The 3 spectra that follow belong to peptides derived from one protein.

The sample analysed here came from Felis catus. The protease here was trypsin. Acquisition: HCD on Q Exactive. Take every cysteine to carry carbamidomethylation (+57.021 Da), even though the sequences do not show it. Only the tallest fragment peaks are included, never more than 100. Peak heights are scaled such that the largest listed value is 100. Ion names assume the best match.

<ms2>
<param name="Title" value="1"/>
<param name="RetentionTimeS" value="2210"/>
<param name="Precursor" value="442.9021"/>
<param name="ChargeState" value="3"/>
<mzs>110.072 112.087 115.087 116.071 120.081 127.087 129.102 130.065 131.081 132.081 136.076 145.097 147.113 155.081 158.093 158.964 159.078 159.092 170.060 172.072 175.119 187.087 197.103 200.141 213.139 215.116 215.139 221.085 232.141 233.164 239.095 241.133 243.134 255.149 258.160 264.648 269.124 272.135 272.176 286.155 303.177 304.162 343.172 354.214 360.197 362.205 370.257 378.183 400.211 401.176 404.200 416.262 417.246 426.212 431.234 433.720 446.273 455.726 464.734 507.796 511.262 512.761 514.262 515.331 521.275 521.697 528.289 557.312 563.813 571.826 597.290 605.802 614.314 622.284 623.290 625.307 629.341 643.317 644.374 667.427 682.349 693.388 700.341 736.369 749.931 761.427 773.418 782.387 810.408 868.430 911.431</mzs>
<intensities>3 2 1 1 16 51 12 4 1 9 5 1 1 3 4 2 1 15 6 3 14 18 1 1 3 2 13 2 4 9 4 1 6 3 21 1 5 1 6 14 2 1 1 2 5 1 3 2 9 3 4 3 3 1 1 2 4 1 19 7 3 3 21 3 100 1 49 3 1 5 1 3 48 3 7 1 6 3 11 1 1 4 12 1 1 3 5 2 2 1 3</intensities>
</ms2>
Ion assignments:
521.28 → y9 2+
614.31 → y10 2+
258.16 → a2
514.26 → internal IERD
464.73 → y8 2+
159.09 → Imm-W
286.16 → b2
175.12 → y1
215.14 → internal IE-CO
400.21 → b6 2+
243.13 → internal IE
360.20 → y3
158.09 → y1-NH3
232.14 → y2
512.76 → y9-NH3 2+
401.18 → internal ERD
605.80 → y10-NH3 2+
643.32 → y6
511.26 → y5-NH3
911.43 → y8-NH3
782.39 → b6-NH3
215.12 → y2-NH3
112.09 → Imm-R-NH3
431.23 → y4
455.73 → y8-H2O 2+
272.14 → internal RD
343.17 → y3-NH3
625.31 → y6-H2O
264.65 → y5 2+
Proposed sequence: VWIERDPAQGR (confidence 0.99)

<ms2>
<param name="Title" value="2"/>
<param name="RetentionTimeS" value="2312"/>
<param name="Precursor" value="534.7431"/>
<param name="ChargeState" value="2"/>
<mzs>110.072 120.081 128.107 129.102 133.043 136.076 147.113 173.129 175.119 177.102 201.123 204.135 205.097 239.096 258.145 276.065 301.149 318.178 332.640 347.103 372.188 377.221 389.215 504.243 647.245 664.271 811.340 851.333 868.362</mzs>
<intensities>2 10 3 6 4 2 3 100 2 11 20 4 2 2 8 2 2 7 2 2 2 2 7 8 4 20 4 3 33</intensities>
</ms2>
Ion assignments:
173.13 → a2
868.36 → y8
201.12 → b2
664.27 → y6
177.10 → internal GF-CO
120.08 → Imm-F
258.15 → b3
504.24 → y5
318.18 → y3
389.22 → y4
129.10 → y1-H2O
204.14 → y2
647.25 → y6-NH3
811.34 → y7
133.04 → Imm-C(cam)
851.33 → y8-NH3
147.11 → y1
347.10 → internal CDA
276.07 → internal CD
372.19 → y4-NH3
332.64 → y6 2+
205.10 → internal GF
301.15 → y3-NH3
Proposed sequence: SLGFCDANGK (confidence 0.99)

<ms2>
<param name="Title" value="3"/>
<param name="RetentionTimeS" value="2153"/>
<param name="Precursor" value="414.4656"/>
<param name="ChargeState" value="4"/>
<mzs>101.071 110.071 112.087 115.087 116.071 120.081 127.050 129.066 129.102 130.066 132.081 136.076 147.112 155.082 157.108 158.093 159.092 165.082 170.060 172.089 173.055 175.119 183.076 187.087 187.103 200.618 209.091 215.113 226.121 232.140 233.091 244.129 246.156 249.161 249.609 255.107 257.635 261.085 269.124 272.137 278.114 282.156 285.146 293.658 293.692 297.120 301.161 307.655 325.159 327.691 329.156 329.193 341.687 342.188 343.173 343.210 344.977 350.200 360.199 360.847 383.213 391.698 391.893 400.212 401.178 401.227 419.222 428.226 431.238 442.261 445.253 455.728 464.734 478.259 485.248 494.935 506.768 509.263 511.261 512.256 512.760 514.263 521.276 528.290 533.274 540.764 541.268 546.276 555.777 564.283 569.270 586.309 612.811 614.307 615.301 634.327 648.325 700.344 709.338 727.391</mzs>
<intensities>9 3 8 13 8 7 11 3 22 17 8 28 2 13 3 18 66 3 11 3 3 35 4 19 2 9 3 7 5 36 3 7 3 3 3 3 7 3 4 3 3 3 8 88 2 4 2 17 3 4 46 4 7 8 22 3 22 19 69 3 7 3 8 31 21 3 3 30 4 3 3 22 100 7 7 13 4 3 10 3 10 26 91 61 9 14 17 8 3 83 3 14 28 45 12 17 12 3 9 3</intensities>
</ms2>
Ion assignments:
464.73 → y8 2+
521.28 → y9 2+
564.28 → b9 2+
360.20 → y3
159.09 → Imm-W
528.29 → y5
329.16 → b3
614.31 → b5
232.14 → y2
175.12 → y1
400.21 → y7 2+
428.23 → b4
612.81 → b10 2+
514.26 → internal IERD
455.73 → y8-H2O 2+
343.17 → y3-NH3
401.18 → internal ERD
158.09 → y1-NH3
307.66 → b5 2+
586.31 → a5
494.94 → y12 3+
648.33 → b11 2+
512.76 → y9-NH3 2+
511.26 → y5-NH3
533.27 → y13 3+
101.07 → Imm-Q
342.19 → y3-H2O
112.09 → Imm-R-NH3
215.11 → y2-NH3
506.77 → b8 2+
431.24 → y4
172.09 → y3-NH3 2+
272.14 → internal DR
391.70 → y7-NH3 2+
165.08 → b3 2+
173.06 → b2
157.11 → y1-H2O
727.39 → b6
301.16 → a3
Proposed sequence: GDRVWIERDPAQGR (confidence 0.99)

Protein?
Complement C1q subcomponent subunit A (C1QA, A0ABI8A7P4).

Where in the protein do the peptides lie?
SLGFCDANGK (220-229), GDRVWIERDPAQGR (246-259), VWIERDPAQGR (249-259).

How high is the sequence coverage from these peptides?
Coverage by residue: 24 of 279 (9%).